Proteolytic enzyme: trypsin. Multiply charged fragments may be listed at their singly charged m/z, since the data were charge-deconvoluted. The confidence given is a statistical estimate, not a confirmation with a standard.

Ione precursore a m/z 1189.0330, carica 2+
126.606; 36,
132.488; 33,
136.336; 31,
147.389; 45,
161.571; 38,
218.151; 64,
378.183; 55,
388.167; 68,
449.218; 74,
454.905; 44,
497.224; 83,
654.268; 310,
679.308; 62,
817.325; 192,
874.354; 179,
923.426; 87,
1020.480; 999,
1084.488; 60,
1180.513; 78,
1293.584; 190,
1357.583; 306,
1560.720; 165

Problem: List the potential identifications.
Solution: C[Carbamidomethyl]LNHEYGPISGEPPFTEAC[Carbamidomethyl]AK 99%

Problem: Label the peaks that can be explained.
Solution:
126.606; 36 [none],
132.488; 33 [none],
136.336; 31 [none],
147.389; 45 [none],
161.571; 38 [none],
218.151; 64 [y2],
378.183; 55 [y3],
388.167; 68 [b3],
449.218; 74 [y4],
454.905; 44 [none],
497.224; 83 [none],
654.268; 310 [b5],
679.308; 62 [y6],
817.325; 192 [b6],
874.354; 179 [b7],
923.426; 87 [y8],
1020.480; 999 [y9],
1084.488; 60 [b9],
1180.513; 78 [precursor-NH3++],
1293.584; 190 [y12],
1357.583; 306 [b12],
1560.720; 165 [y15]

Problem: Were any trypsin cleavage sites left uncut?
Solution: Missed sites: 0.

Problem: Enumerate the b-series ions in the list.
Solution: b3, b5, b6, b7, b9 and b12.